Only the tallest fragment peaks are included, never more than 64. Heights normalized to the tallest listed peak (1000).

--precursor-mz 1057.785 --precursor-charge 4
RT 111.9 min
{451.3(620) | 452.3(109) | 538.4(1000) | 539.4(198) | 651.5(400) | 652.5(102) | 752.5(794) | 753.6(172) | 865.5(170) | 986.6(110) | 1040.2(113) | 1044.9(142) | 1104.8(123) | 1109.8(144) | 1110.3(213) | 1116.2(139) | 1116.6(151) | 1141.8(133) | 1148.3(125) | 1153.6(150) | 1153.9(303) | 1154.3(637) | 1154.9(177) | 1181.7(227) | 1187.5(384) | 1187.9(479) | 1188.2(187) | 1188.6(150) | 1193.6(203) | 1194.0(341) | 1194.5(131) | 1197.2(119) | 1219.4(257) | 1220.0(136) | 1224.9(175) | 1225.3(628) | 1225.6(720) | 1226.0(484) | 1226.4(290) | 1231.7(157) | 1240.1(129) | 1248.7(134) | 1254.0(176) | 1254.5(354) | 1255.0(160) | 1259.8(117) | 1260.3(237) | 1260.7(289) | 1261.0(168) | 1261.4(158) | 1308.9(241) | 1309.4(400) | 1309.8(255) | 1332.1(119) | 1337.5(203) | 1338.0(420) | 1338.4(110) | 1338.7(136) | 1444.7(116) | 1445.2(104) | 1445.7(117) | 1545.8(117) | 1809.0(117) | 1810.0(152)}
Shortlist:
1. VDNALQSGNSQESVTEQDSK(itraq8)DSTYSLSSTLTLSK(itraq8)	0.90
Matched intensity: 31% | Bond coverage: 7 of 33 | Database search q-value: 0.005 | Measured neutral mass: 4227.111 Da | Order not shown by the fragments: V1-Y24, L26-T29
Fragment matches: {"y1": 451.3, "y1 13C": 452.3, "y2": 538.4, "y2 13C": 539.4, "y3": 651.5, "y3 13C": 652.5, "y4": 752.5, "y4 13C": 753.6, "y5": 865.5, "b10 or b19-H2O^2+": 986.6, "b12-H2O": 1225.6, "y9": 1254.0, "b21-H2O^2+": 1260.3, "b24^2+": 1444.7}

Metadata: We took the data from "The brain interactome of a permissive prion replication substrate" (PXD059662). Taxonomy: Mus musculus. Sample details: material: brain; treatment: in vivo formaldehyde crosslinking (transcardiac perfusion); extract: anti-PrP immunoprecipitation eluate (HuM-D18 Fab), tryptic peptides. The proteins underwent trypsin digestion. MS instrument: Orbitrap Fusion | fragmentation: CID. Low-resolution MS/MS; allow 0.5 m/z on fragment masses.